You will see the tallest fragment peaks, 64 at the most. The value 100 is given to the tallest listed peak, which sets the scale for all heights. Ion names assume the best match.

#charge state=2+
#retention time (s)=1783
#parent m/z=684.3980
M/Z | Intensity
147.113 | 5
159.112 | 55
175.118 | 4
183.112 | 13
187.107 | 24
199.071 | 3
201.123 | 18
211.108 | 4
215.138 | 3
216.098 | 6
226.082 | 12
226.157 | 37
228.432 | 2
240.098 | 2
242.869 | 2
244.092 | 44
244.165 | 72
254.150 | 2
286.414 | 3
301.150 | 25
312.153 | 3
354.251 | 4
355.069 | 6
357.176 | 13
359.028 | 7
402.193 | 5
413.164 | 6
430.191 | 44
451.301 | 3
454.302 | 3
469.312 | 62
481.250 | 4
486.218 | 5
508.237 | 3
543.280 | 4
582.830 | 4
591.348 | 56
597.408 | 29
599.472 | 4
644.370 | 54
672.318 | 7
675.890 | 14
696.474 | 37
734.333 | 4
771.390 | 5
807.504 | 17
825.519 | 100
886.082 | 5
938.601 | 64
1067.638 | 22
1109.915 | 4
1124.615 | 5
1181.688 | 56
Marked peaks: y1 +K = 147.113; y2 +P = 244.165; y4 +PK = 469.312; y5 +K = 597.408; y6 +V = 696.474; y7 +E = 825.519; y8 +I = 938.601; y9 +E = 1067.638; y10 +N = 1181.688; y10(2+) = 591.348; b2 +SV = 187.107; b3 +N = 301.150; b4 +E = 430.191; b5 +I = 543.280; b6 +E = 672.318; b7 +V = 771.390; y3-H2O = 354.251; y4-H2O = 451.301; y7-H2O = 807.504; y10-NH3(2+) = 582.830; b4-NH3 = 413.164; a2 = 159.112; prec-NH3(2+) = 675.890; int NE-CO = 216.098; int NE-H2O = 226.082; int NE = 244.092; int NEI = 357.176; int NEIE = 486.218
Match: SVNEIEVKPKPK 0.99
Chemical formula: C61H106N16O19
Calculated monoisotopic mass: 1366.7820 Da
Error: -0.4 ppm
Cleavages seen: 9 of 11

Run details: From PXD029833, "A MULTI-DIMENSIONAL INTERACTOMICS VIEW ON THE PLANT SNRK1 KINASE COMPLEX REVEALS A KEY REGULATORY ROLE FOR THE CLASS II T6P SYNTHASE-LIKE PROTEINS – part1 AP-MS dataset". Sample origin: Arabidopsis thaliana. GSrhino tag affinity purification on IgG magnetic beads from total protein extracts (some with DSP cross-linking or digitonin, or TAP), on-bead or in-solution Trypsin/Lys-C digestion, label-free LC-MS/MS on LTQ Orbitrap Velos or Q Exactive. Cleaved with trypsin.